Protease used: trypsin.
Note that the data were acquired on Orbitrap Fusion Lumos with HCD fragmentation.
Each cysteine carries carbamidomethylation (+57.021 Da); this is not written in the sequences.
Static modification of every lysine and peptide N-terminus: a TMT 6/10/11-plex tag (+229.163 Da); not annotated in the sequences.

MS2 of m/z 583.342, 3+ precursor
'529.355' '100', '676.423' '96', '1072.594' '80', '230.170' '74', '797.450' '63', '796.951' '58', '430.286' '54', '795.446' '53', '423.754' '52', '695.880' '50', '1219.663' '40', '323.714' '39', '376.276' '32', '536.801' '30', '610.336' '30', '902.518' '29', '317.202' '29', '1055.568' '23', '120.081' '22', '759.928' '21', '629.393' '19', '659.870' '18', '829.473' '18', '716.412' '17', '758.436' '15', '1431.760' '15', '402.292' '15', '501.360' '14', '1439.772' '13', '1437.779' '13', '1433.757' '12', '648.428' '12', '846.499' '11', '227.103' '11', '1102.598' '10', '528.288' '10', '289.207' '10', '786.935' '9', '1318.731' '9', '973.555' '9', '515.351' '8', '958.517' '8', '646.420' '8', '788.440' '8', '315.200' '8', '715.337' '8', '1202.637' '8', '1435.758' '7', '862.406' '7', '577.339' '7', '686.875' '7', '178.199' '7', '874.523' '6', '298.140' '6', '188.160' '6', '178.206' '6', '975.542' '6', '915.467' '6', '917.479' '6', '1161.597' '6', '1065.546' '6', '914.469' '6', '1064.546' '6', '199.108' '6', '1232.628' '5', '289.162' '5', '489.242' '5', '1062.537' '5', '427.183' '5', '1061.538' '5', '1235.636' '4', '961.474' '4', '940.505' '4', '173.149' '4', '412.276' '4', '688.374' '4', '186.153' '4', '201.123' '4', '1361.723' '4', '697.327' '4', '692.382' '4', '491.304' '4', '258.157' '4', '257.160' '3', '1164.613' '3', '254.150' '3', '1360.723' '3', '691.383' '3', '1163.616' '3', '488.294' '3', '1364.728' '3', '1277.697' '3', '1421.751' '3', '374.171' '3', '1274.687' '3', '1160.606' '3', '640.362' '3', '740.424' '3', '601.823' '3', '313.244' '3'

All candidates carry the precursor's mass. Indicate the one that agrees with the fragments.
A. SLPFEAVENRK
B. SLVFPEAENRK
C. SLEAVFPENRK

SLVFPEAENRK, listed as B.

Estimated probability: 0.99
Labelled peaks:
| m/z | ion |
|---|---|
| 120.08 | imm. F |
| 199.11 | PE-CO internal |
| 227.10 | PE internal |
| 230.17 | tag ion |
| 289.21 | a(1) |
| 298.14 | PEA internal |
| 315.20 | y(3)-NH3^2+ |
| 317.20 | b(1) |
| 323.71 | y(3)^2+ |
| 374.17 | FPE internal |
| 376.28 | y(1) |
| 402.29 | a(2) |
| 412.28 | b(2)-H2O |
| 423.75 | y(5)^2+ |
| 427.18 | PEAE internal |
| 430.29 | b(2) |
| 501.36 | a(3) |
| 515.35 | y(2)-NH3 |
| 528.29 | y(7)-NH3^2+ |
| 529.36 | b(3) |
| 536.80 | y(7)^2+ |
| 577.34 | prec-H2O^3+ |
| 601.82 | y(8)-NH3^2+ |
| 610.34 | y(8)^2+ |
| 629.39 | y(3)-NH3 |
| 646.42 | y(3) |
| 648.43 | a(4) |
| 659.87 | y(9)^2+ |
| 676.42 | b(4) |
| 686.88 | b(10)^2+ |
| 697.33 | PEAENR internal |
| 716.41 | y(10)^2+ |
| 758.44 | y(4)-NH3 |
| 829.47 | y(5)-NH3 |
| 846.50 | y(5) |
| 874.52 | a(6) |
| 902.52 | b(6) |
| 958.52 | y(6)-NH3 |
| 973.56 | b(7) |
| 975.54 | y(6) |
| 1055.57 | y(7)-NH3 |
| 1072.59 | y(7) |
| 1102.60 | b(8) |
| 1202.64 | y(8)-NH3 |
| 1219.66 | y(8) |
| 1318.73 | y(9) |